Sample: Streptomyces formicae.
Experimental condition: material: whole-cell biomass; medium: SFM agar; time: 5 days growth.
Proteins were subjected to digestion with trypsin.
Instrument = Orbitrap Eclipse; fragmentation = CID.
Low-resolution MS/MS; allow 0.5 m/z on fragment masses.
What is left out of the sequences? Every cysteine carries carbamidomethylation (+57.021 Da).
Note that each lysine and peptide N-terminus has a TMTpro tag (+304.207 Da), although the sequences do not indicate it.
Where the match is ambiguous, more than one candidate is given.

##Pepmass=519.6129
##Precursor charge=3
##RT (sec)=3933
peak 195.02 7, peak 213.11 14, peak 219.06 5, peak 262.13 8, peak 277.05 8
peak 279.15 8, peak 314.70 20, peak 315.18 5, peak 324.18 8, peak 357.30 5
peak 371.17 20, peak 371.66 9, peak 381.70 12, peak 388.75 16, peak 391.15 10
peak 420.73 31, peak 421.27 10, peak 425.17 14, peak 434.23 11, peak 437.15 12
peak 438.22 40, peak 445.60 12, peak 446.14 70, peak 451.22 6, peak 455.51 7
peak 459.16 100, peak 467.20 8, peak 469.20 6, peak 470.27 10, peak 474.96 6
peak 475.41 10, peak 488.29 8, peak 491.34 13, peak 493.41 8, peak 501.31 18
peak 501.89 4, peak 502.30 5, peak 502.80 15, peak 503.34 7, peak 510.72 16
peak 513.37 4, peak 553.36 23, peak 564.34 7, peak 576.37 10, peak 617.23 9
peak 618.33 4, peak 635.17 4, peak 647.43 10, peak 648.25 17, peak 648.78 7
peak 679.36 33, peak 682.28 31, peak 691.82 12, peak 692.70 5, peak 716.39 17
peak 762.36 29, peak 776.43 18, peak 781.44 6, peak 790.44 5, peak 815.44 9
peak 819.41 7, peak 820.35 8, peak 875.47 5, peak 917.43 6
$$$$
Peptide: SAIAEVEQYSR [0.99]
Chemical formula: C61[13C]7H110N16[15N]2O23
Monoisotopic mass: 1555.8167 Da
Precursor error: +0.1 ppm
Intensity explained: 30%
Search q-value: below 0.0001
Neutral mass: 1555.817 Da
Order not shown by the fragments: S1-I3
Peak assignments:
mz,ion
262.13,y2
425.17,y3
213.11,y3^2
553.36,y4
682.28,y5
781.44,y6
391.15,y6^2
491.34,y8^2
576.37,b3
647.43,b4
776.43,b5
388.75,b5^2
875.47,b6
438.22,b6^2
502.80,b7^2
648.25,b9^2
691.82,b10^2